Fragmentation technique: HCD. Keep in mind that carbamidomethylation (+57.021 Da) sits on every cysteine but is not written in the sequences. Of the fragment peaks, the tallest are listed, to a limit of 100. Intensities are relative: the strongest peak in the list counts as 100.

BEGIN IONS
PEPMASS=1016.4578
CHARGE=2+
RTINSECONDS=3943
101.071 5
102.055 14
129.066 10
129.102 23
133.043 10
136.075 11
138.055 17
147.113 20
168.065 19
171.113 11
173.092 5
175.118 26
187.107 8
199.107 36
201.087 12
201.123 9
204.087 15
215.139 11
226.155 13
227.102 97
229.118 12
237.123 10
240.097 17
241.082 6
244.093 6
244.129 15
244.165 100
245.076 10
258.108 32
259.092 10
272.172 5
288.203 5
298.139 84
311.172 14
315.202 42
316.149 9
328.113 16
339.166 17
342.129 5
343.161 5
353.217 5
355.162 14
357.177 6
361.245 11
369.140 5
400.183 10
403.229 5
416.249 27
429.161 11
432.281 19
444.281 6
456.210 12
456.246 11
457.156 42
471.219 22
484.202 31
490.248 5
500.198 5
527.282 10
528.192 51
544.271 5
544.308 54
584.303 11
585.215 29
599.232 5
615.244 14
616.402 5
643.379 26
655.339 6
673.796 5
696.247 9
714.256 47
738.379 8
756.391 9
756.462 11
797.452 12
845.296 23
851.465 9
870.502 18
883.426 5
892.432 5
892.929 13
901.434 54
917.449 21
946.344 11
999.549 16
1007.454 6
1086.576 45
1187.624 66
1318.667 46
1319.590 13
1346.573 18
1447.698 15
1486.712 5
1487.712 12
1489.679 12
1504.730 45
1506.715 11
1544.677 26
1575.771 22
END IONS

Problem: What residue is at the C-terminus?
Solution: Lysine, symbol K.

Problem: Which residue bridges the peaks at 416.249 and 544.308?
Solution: The gap comes to 128.059. The residue that fits is glutamine (Q), residue mass 128.059.

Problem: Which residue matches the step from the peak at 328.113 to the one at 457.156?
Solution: Taking the difference yields 129.043, in agreement with glutamate (E), residue mass 129.043.

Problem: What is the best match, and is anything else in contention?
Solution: DDPEAGEMTSENLVQTAPK
Confidence: high, 99%

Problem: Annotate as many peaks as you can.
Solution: {"101.071": "imm. Q", "102.055": "imm. E", "129.066": "internal AG", "129.102": "y1-H2O", "147.113": "y1", "173.092": "internal TA", "199.107": "internal PE-CO", "201.087": "internal EA", "226.155": "y2-H2O", "227.102": "internal PE", "240.097": "internal EAG-H2O", "244.093": "internal EN", "244.165": "y2", "258.108": "internal EAG", "298.139": "internal PEA", "315.202": "y3", "328.113": "b3", "339.166": "internal ENL-H2O", "342.129": "internal DPE", "355.162": "internal PEAG", "357.177": "internal ENL", "416.249": "y4", "429.161": "a4", "456.246": "internal ENLV", "457.156": "b4", "484.202": "internal PEAGE", "500.198": "a5", "527.282": "y5-NH3", "528.192": "b5", "544.308": "y5", "585.215": "b6", "615.244": "internal PEAGEM", "643.379": "y6", "696.247": "b7-H2O", "714.256": "b7", "756.462": "y7", "845.296": "b8", "870.502": "y8", "892.432": "y17-H2O++", "892.929": "y17-NH3++", "901.434": "y17++", "946.344": "b9", "999.549": "y9", "1007.454": "parent-H2O++", "1086.576": "y10", "1187.624": "y11", "1318.667": "y12", "1447.698": "y13", "1486.712": "y14-H2O", "1487.712": "y14-NH3", "1504.730": "y14", "1575.771": "y15"}

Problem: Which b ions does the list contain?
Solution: b3, b4, b5, b6, b7, b8 and b9.